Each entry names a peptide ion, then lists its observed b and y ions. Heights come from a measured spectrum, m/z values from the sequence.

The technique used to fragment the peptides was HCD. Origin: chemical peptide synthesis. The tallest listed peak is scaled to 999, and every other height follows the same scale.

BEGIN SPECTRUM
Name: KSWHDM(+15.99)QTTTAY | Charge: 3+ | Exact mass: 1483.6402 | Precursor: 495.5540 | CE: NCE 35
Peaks
> 182.081 999 (y1)
> 216.134 17 (b2)
> 253.118 135 (y2)
> 327.653 6 (b5²⁺)
> 401.171 26 (b6²⁺)
> 402.214 11 (b3)
> 465.200 90 (b7²⁺)
> 515.724 118 (b8²⁺)
> 539.273 58 (b4)
> 566.248 51 (b9²⁺)
> 616.772 26 (b10²⁺)
> 652.290 8 (b11²⁺)
> 654.299 36 (b5)
> 801.335 22 (b6)
> 929.393 27 (b7)
> 1030.441 17 (b8)
END SPECTRUM

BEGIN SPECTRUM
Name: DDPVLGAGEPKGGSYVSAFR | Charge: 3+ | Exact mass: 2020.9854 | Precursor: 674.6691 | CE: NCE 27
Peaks
> 175.119 17 (y1)
> 231.061 68 (b2)
> 322.187 7 (y2)
> 328.114 203 (b3)
> 393.224 12 (y3)
> 427.182 182 (b4)
> 480.257 38 (y4)
> 536.283 13 (y10²⁺)
> 540.266 112 (b5)
> 540.272 112 (b11²⁺)
> 579.325 23 (y5)
> 584.809 255 (y11²⁺)
> 597.288 34 (b6)
> 597.293 34 (b13²⁺)
> 649.330 14 (y12²⁺)
> 668.325 59 (b7)
> 677.841 178 (y13²⁺)
> 713.360 172 (y14²⁺)
> 741.870 999 (y15²⁺)
> 798.412 903 (y16²⁺)
> 829.420 15 (y7)
> 847.947 168 (y17²⁺)
> 886.442 15 (y8)
> 896.473 257 (y18²⁺)
> 943.463 68 (y9)
> 1168.611 64 (y11)
END SPECTRUM

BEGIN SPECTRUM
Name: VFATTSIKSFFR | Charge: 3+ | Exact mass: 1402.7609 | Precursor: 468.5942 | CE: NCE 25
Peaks
> 175.119 10 (y1)
> 247.144 105 (b2)
> 318.181 9 (b3)
> 342.695 4 (y5²⁺)
> 442.753 20 (y7²⁺)
> 469.256 12 (y3)
> 493.277 66 (y8²⁺)
> 543.801 158 (y9²⁺)
> 556.288 52 (y4)
> 579.319 999 (y10²⁺)
> 652.854 581 (y11²⁺)
> 684.383 52 (y5)
> 797.467 20 (y6)
> 884.499 27 (y7)
> 985.547 21 (y8)
END SPECTRUM

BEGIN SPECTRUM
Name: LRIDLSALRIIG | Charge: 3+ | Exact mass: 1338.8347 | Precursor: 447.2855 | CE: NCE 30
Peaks
> 189.123 49 (y2)
> 249.655 79 (b4²⁺)
> 306.197 17 (b5²⁺)
> 349.713 45 (b6²⁺)
> 383.277 52 (b3)
> 458.309 221 (y4)
> 498.303 820 (b4)
> 519.825 999 (b9²⁺)
> 571.393 548 (y5)
> 576.367 319 (b10²⁺)
> 611.388 390 (b5)
> 632.909 45 (b11²⁺)
> 642.430 555 (y6)
> 698.420 161 (b6)
> 729.462 256 (y7)
> 769.457 81 (b7)
> 882.541 18 (b8)
END SPECTRUM

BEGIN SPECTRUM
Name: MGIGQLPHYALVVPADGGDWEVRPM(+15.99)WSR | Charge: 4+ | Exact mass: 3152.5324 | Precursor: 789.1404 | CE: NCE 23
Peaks
> 175.119 24 (y1)
> 189.069 41 (b2)
> 302.153 34 (b3)
> 359.175 9 (b4)
> 487.233 14 (b5)
> 534.768 75 (b10²⁺)
> 559.919 9 (y14³⁺)
> 591.310 178 (b11²⁺)
> 592.270 434 (y15³⁺)
> 600.317 17 (b6)
> 625.293 78 (y16³⁺)
> 631.809 46 (y9²⁺)
> 640.845 223 (b12²⁺)
> 690.379 59 (b13²⁺)
> 717.833 21 (y11²⁺)
> 738.905 13 (b14²⁺)
> 746.344 89 (y12²⁺)
> 803.857 70 (y13²⁺)
> 839.376 69 (y14²⁺)
> 852.081 30 (y22³⁺)
> 860.448 10 (b17²⁺)
> 887.902 999 (y15²⁺)
> 889.776 19 (y23³⁺)
> 932.462 12 (y24³⁺)
> 937.436 91 (y16²⁺)
> 946.472 9 (b19²⁺)
> 951.469 94 (y25³⁺)
> 986.970 51 (y17²⁺)
> 989.164 30 (y26³⁺)
> 997.492 16 (b9)
> 1008.171 57 (y27³⁺)
> 1043.512 14 (y18²⁺)
> 1068.530 34 (b10)
> 1079.031 14 (y19²⁺)
> 1160.563 18 (y20²⁺)
> 1181.614 46 (b11)
> 1277.618 10 (y22²⁺)
> 1280.682 104 (b12)
> 1379.750 103 (b13)
END SPECTRUM

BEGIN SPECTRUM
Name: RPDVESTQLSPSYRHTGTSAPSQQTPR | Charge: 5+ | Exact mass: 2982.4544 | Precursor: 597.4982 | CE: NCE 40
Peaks
> 175.119 424 (y1)
> 254.161 185 (b2)
> 272.172 549 (y2)
> 299.153 76 (b5²⁺)
> 342.669 67 (b6²⁺)
> 369.188 520 (b3)
> 373.219 460 (y3)
> 393.193 69 (b7²⁺)
> 407.214 223 (y7²⁺)
> 468.257 501 (b4)
> 501.278 999 (y4)
> 513.764 60 (b9²⁺)
> 557.280 92 (b10²⁺)
> 585.292 45 (b15³⁺)
> 597.299 924 (b5)
> 629.337 313 (y5)
> 649.323 49 (b12²⁺)
> 684.331 338 (b6)
> 684.337 338 (y13²⁺)
> 716.369 386 (y6)
> 767.384 223 (y21³⁺)
> 785.379 357 (b7)
> 796.395 162 (y22³⁺)
> 813.421 310 (y7)
> 877.434 58 (b15²⁺)
> 887.435 73 (y16²⁺)
> 913.437 720 (b8)
> 927.958 53 (b16²⁺)
> 971.490 91 (y9)
> 1026.521 54 (b9)
> 1072.538 112 (y10)
> 1113.553 107 (b10)
END SPECTRUM

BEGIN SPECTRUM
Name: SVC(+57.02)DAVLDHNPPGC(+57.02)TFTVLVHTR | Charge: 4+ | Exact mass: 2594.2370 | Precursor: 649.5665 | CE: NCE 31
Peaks
> 175.119 169 (y1)
> 187.108 638 (b2)
> 207.116 92 (y3²⁺)
> 242.154 72 (y6³⁺)
> 256.651 42 (y4²⁺)
> 276.167 125 (y2)
> 313.193 188 (y5²⁺)
> 347.138 89 (b3)
> 362.727 89 (y6²⁺)
> 413.226 417 (y3)
> 462.165 49 (b4)
> 486.785 125 (y8²⁺)
> 495.594 87 (y13³⁺)
> 512.294 604 (y4)
> 537.309 73 (y9²⁺)
> 579.295 90 (y15³⁺)
> 617.324 90 (y10²⁺)
> 625.378 999 (y5)
> 632.271 51 (b6)
> 645.835 53 (y11²⁺)
> 688.355 112 (y18³⁺)
> 694.361 232 (y12²⁺)
> 712.034 92 (y19³⁺)
> 724.446 409 (y6)
> 742.888 866 (y13²⁺)
> 750.376 126 (y20³⁺)
> 799.909 79 (y14²⁺)
> 803.719 287 (y21³⁺)
> 825.494 630 (y7)
> 868.438 173 (y15²⁺)
> 925.952 86 (y16²⁺)
> 972.562 198 (y8)
> 982.494 123 (y17²⁺)
> 1032.028 52 (y18²⁺)
> 1067.547 55 (y19²⁺)
> 1073.610 110 (y9)
> 1111.484 60 (b10)
> 1290.662 61 (y11)
> 1387.715 29 (y12)
> 1484.768 71 (y13)
END SPECTRUM

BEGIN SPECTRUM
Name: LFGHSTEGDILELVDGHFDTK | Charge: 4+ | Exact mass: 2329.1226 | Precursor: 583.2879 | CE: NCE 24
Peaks
> 147.113 116 (y1)
> 248.160 539 (y2)
> 425.219 97 (y11³⁺)
> 459.719 202 (y8²⁺)
> 472.709 483 (b9²⁺)
> 516.261 380 (y9²⁺)
> 529.251 188 (b10²⁺)
> 580.783 753 (y10²⁺)
> 585.793 207 (b11²⁺)
> 637.325 999 (y11²⁺)
> 650.314 271 (b12²⁺)
> 690.664 611 (y19³⁺)
> 693.867 266 (y12²⁺)
> 739.687 606 (y20³⁺)
> 779.891 297 (y14²⁺)
> 819.363 213 (y7)
> 918.432 116 (y8)
> 944.411 520 (b9)
> 1057.495 355 (b10)
END SPECTRUM

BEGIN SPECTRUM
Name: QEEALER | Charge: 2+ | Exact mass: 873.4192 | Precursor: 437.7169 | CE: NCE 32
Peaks
> 175.119 833 (y1)
> 304.162 624 (y2)
> 417.246 645 (y3)
> 488.283 793 (y4)
> 617.325 999 (y5)
> 746.368 106 (y6)
END SPECTRUM

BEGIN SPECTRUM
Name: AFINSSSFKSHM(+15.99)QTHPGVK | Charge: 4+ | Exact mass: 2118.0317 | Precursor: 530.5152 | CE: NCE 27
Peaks
> 147.113 87 (y1)
> 219.113 378 (b2)
> 400.255 92 (y4)
> 525.761 71 (y9²⁺)
> 529.596 43 (y14³⁺)
> 558.607 244 (y15³⁺)
> 569.277 51 (y10²⁺)
> 596.621 647 (y16³⁺)
> 606.286 30 (b16³⁺)
> 625.293 42 (b17³⁺)
> 633.325 80 (y11²⁺)
> 634.316 999 (y17³⁺)
> 658.316 44 (b18³⁺)
> 677.316 66 (b12²⁺)
> 683.339 150 (y18³⁺)
> 706.859 94 (y12²⁺)
> 750.375 151 (y13²⁺)
> 793.891 191 (y14²⁺)
> 837.407 466 (y15²⁺)
> 894.428 354 (y16²⁺)
END SPECTRUM

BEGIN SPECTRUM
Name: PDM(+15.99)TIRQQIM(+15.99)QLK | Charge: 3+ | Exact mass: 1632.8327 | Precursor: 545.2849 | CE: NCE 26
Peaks
> 147.113 169 (y1)
> 213.087 222 (b2)
> 360.122 61 (b3)
> 493.740 52 (b8²⁺)
> 530.800 146 (y8²⁺)
> 535.291 36 (y4)
> 550.282 112 (b9²⁺)
> 587.342 137 (y9²⁺)
> 623.800 165 (b10²⁺)
> 637.866 295 (y10²⁺)
> 648.375 29 (y5)
> 687.829 252 (b11²⁺)
> 711.384 591 (y11²⁺)
> 768.897 999 (y12²⁺)
> 776.433 55 (y6)
> 904.492 542 (y7)
END SPECTRUM

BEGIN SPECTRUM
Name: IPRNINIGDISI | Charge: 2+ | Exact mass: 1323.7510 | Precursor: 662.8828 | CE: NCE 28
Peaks
> 132.102 74 (y1)
> 211.144 8 (b2)
> 219.134 484 (y2)
> 332.218 39 (y3)
> 354.711 52 (b6²⁺)
> 367.245 12 (b3)
> 411.253 33 (b7²⁺)
> 439.764 9 (b8²⁺)
> 447.245 9 (y4)
> 481.288 22 (b4)
> 497.277 752 (b9²⁺)
> 504.266 21 (y5)
> 553.819 67 (b10²⁺)
> 594.372 64 (b5)
> 597.336 148 (b11²⁺)
> 606.341 27 (y11²⁺)
> 617.350 20 (y6)
> 708.415 188 (b6)
> 731.393 11 (y7)
> 821.499 196 (b7)
> 878.521 81 (b8)
> 993.548 999 (b9)
> 1106.632 386 (b10)
> 1114.621 12 (y10)
> 1193.664 72 (b11)
> 1211.674 35 (y11)
END SPECTRUM

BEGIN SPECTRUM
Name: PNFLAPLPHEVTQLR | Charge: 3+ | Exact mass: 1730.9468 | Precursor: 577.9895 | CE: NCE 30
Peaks
> 175.119 53 (y1)
> 212.103 590 (b2)
> 288.203 77 (y2)
> 359.171 318 (b3)
> 441.743 129 (y7²⁺)
> 472.255 85 (b4)
> 490.270 999 (y8²⁺)
> 494.274 28 (b9²⁺)
> 517.309 87 (y4)
> 543.293 113 (b5)
> 546.812 97 (y9²⁺)
> 558.795 22 (b10²⁺)
> 595.338 660 (y10²⁺)
> 616.378 142 (y5)
> 630.857 711 (y11²⁺)
> 640.345 40 (b6)
> 687.399 238 (y12²⁺)
> 745.420 234 (y6)
> 753.429 125 (b7)
> 760.933 331 (y13²⁺)
> 817.954 175 (y14²⁺)
> 882.479 127 (y7)
> 979.532 383 (y8)
> 1092.616 36 (y9)
> 1189.669 191 (y10)
> 1260.706 59 (y11)
END SPECTRUM

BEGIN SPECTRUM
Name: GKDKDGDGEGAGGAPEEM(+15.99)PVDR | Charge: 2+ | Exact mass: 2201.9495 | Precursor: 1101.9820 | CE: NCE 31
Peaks
> 175.119 999 (y1)
> 186.124 111 (b2)
> 290.146 208 (y2)
> 301.151 259 (b3)
> 429.246 333 (b4)
> 486.267 801 (y4)
> 544.273 582 (b5)
> 601.294 162 (b6)
> 633.302 219 (y5)
> 716.321 910 (b7)
> 762.345 166 (y6)
> 773.342 177 (b8)
> 902.385 453 (b9)
> 951.910 187 (y19²⁺)
> 959.406 150 (b10)
> 988.440 676 (y8)
> 1009.424 172 (y20²⁺)
> 1030.444 372 (b11)
> 1059.478 73 (y9)
> 1087.465 181 (b12)
> 1116.499 128 (y10)
> 1144.487 154 (b13)
> 1173.521 343 (y11)
> 1215.524 729 (b14)
> 1244.558 76 (y12)
> 1301.579 257 (y13)
> 1441.619 110 (b16)
> 1570.662 175 (b17)
> 1659.692 177 (y17)
> 1717.697 73 (b18)
> 1774.719 111 (y18)
END SPECTRUM